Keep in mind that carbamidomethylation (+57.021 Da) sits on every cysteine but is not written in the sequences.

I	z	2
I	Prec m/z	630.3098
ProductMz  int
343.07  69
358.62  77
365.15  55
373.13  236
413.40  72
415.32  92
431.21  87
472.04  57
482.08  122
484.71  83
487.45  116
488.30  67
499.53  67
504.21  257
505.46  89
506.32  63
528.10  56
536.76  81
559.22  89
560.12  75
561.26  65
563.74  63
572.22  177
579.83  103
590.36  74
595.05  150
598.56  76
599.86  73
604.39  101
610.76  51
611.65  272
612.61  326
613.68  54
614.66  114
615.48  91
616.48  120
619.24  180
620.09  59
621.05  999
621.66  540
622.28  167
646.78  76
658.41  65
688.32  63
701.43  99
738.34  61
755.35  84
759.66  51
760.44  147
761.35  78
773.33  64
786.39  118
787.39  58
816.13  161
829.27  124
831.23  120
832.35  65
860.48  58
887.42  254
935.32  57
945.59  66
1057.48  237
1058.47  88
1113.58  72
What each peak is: y3 373.13; y5 572.22; y6 701.43; y7 829.27; y7^2 415.32; y9 1057.48; y10^2 579.83; b4 431.21; b5 559.22; b6 688.32; b7 816.13; b8 887.42; b10 1113.58; p-H2O^2 621.05; y9 13C 1058.47
Peptide candidates:
  TTDLQEQAPEK (99%)
Modifications: none
Calculated monoisotopic mass: 1258.6041 Da
Precursor mass error: +0.7 ppm
Share of listed intensity explained: 36%
Cleavages seen: 8 of 10
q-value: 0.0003
Source protein: Uncharacterized protein (KP509_34G055000, A0A8T2QK62)
Species: Ceratopteris richardii

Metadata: The sample was obtained from Ceratopteris richardii. Experimental condition: run type: fraction series; material: frond extract; extract: native extract, size exclusion chromatography. The proteins were cleaved with trypsin. Acquisition instrument: Orbitrap Fusion. Fragment masses are of low resolution, good to about 0.5 m/z.